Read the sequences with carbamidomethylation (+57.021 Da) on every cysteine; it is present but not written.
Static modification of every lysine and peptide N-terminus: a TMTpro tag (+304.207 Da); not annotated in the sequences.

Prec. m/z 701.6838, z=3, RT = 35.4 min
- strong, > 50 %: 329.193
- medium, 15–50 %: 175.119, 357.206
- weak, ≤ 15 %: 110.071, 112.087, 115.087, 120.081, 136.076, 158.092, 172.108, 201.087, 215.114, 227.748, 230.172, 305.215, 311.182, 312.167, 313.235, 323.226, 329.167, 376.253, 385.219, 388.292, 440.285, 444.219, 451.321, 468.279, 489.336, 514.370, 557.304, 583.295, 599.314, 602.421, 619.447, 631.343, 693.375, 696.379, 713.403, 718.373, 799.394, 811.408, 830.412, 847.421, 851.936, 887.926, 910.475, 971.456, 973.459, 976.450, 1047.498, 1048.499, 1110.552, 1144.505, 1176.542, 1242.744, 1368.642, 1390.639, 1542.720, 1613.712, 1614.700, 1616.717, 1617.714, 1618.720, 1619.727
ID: YYSEEAEVDLRDPGR
Reliability: secure, 99%
Mods: only the fixed ones
Molecular formula: C85[13C]7H140N22[15N]2O32
Cleavages seen: 11 of 14
Source protein: THO complex subunit 5 (THOC5, Q13769)
Protein positions: 36-50
Taxon: Homo sapiens
Order not fixed by the main ion series: V8-D9, L10-R11, P13-G14
Peak assignments:
- y1, 175.119
- y3, 329.193
- y4, 444.219
- y6, 713.403
- y6++, 357.206
- b1, 468.279
- b2, 631.343
- b3, 718.373
- b4, 847.421
- b5, 976.450
- b6, 1047.498
- b7, 1176.542
- b9, 1390.639
- b11++, 830.412
- b12++, 887.926
- y1-NH3, 158.092
- y2-NH3, 215.114
- y3-H2O, 311.182
- y3-NH3, 312.167
- y5-NH3, 583.295
- y6-NH3, 696.379
- y7-NH3, 811.408
- y8-NH3, 910.475
- y10-NH3, 1110.552
- y12-NH3, 1368.642
- y14-NH3, 1618.720
- a1, 440.285
- int EA, 201.087
- int DLR, 385.219
- imm(R-NH3), 112.087
- imm(Y), 136.076
- intact tag, 305.215
- b6 13C, 1048.499
- y14-NH3 13C, 1619.727

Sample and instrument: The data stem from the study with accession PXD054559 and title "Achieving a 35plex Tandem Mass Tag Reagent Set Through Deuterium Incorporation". The specimen is from Homo sapiens. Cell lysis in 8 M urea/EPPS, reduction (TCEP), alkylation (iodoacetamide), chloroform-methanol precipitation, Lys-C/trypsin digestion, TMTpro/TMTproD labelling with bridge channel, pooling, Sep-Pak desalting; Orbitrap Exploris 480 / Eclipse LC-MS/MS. The sample: material: cells. Digestion of the proteins employed trypsin. The spectra were recorded with HCD fragmentation.